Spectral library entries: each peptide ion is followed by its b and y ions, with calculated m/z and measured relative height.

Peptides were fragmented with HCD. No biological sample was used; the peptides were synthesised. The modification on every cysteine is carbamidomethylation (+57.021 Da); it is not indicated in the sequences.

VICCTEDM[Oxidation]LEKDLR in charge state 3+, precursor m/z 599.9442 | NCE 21
175.119 1 y1
213.160 16 b2
288.203 10 y2
373.190 6 b3
403.230 1 y3
460.747 1 y7++
518.261 1 y8++
531.325 1 y4
533.221 1 b4
582.782 2 y9++
633.306 6 y10++
660.367 1 y5
713.321 19 y11++
755.815 6 b12++
793.336 100 y12++
849.878 6 y13++
878.338 1 b7
920.487 1 y7

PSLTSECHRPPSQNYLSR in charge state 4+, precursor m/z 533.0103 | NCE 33
175.119 28 y1
185.092 43 b2
188.121 2 y3++
262.151 43 y2
269.653 4 y4++
298.176 11 b3
375.235 84 y3
389.185 11 b10+++
399.224 11 b4
450.547 12 b12+++
452.237 11 y11+++
456.698 3 b8++
482.746 4 y8++
493.233 15 b13+++
505.581 24 y12+++
531.272 50 y9++
534.748 16 b9++
538.298 54 y4
548.595 5 y13+++
577.606 34 y14+++
583.275 7 b10++
609.323 44 y10++
611.288 69 y15+++
615.298 10 b6
648.983 46 y16+++
652.341 62 y5
675.317 17 b12++
677.852 64 y11++
677.994 100 y17+++
739.346 18 b13++
757.868 48 y12++
780.400 8 y6
796.368 23 b14++
822.389 26 y13++
865.905 51 y14++
867.432 12 y7
916.429 44 y15++
964.485 5 y8
1061.537 10 y9
1068.489 5 b9

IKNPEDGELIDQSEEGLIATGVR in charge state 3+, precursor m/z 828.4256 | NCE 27
175.119 11 y1
242.186 19 b2
274.187 3 y2
308.692 1 y6++
331.209 21 y3
356.229 17 b3
432.257 37 y4
442.211 4 b8++
458.267 2 y9++
498.753 9 b9++
503.294 100 y5
522.788 2 y10++
566.304 2 y11++
582.325 7 b5
612.809 10 b11++
616.378 84 y6
630.333 5 y12++
676.838 9 b12++
687.847 2 y13++
697.352 16 b6
720.354 10 b13++
729.462 22 y7
754.373 8 b7
784.876 7 b14++
786.483 91 y8
800.931 1 y15++
849.397 9 b15++
877.908 16 b16++
883.416 23 b8
915.526 64 y9
934.450 10 b17++
951.476 2 y18++
990.992 3 b18++
996.500 36 b9
1044.568 33 y10
1064.524 6 y20++
1109.584 26 b10
1121.545 2 y21++
1131.600 39 y11
1224.611 16 b11
1259.659 8 y12
1352.669 6 b12
1374.686 20 y13
1439.701 4 b13
1487.770 3 y14
1568.744 2 b14
1754.808 2 b16

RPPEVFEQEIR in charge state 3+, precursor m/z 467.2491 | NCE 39
175.119 33 y1
254.161 16 b2
288.203 37 y2
417.246 14 y3
480.257 100 b4
545.304 36 y4
579.325 42 b5
674.347 29 y5
726.393 11 b6
821.415 15 y6
855.436 2 b7

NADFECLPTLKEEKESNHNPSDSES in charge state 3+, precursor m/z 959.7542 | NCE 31
186.087 100 b2
301.114 62 b3
437.151 16 y4
448.183 11 b4
577.225 16 b5
621.236 71 y6
735.279 13 y7
858.869 10 y15++
1014.461 71 y18++
1071.003 20 y19++
1071.992 11 b18++
1073.413 16 y10
1129.013 20 b19++
1151.019 27 y20++
1215.540 28 y21++
1289.074 29 y22++
1330.551 11 y12
1346.588 22 y23++

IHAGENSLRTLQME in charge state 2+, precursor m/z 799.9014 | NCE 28
148.060 4 y1
251.150 79 b2
279.101 8 y2
322.187 31 b3
379.209 2 b4
407.159 4 y3
508.251 5 b5
540.283 3 b10++
596.825 5 b11++
622.294 2 b6
660.855 26 b12++
709.326 3 b7
726.375 8 b13++
743.359 65 y13++
777.392 6 y6
890.476 3 y7
977.508 4 y8
978.512 4 b9
1079.559 2 b10
1091.551 13 y9
1192.643 5 b11
1220.594 6 y10
1277.615 39 y11
1320.702 3 b12
1348.653 100 y12

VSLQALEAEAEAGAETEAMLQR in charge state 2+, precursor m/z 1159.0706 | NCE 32
175.119 32 y1
187.108 6 b2
303.178 13 y2
416.262 14 y3
428.250 7 b4
499.287 24 b5
547.302 15 y4
618.339 36 y5
812.451 7 b8
848.429 42 y7
977.472 30 y8
1048.509 30 y9
1105.531 100 y10
1141.573 8 b11
1176.568 84 y11
1305.610 59 y12
1376.647 72 y13
1505.690 53 y14
1576.727 33 y15
1705.770 28 y16

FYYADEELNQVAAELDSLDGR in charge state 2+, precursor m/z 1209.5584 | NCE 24
232.140 17 y2
347.167 51 y3
547.283 24 y5
662.310 30 y6
775.394 38 y7
904.437 44 y8
975.474 50 y9
1031.436 34 b8
1046.511 100 y10
1145.580 55 y11
1372.606 47 b11
1387.681 51 y13
1500.765 18 y14
1629.808 14 y15